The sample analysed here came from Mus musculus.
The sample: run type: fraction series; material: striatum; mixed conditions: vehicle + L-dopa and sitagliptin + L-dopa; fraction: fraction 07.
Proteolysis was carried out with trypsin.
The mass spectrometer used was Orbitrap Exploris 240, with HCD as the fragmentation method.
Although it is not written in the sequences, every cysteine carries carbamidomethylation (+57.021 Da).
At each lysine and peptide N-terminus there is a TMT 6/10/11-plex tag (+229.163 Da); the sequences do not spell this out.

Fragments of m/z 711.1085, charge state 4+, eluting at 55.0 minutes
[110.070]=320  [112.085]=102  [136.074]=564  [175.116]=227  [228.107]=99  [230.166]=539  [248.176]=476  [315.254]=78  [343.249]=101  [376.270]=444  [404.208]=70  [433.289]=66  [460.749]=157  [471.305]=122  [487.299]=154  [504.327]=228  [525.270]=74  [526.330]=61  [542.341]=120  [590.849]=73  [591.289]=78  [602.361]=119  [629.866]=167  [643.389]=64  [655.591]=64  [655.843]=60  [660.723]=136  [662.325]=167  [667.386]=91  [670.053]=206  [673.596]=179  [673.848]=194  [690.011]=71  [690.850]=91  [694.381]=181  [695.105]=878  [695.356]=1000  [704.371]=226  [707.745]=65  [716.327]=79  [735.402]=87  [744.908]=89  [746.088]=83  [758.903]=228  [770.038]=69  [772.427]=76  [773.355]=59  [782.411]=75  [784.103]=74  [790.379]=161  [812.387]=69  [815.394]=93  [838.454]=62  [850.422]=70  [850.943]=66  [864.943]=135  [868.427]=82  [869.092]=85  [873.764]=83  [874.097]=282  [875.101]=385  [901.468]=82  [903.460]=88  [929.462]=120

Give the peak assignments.
112.085 imm R-NH3 | 136.074 imm Y | 175.116 y1 | 230.166 intact tag | 315.254 a1 | 343.249 b1 | 404.208 y6++ | 460.749 y7++ | 471.305 b2 | 525.270 y8++ | 542.341 b3 | 591.289 y4-NH3 | 629.866 b7++ | 643.389 b4 | 662.325 y5-NH3 | 694.381 b8++ | 695.105 p-CH4SO++++ | 695.356 p-CH4SO++++ iso1 | 758.903 b9++ | 772.427 b5 | 790.379 y6-NH3 | 901.468 b6 | 903.460 y7-NH3

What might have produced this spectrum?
{"LQATEEKEEM(+15.99)EELQAYNRR": 0.99}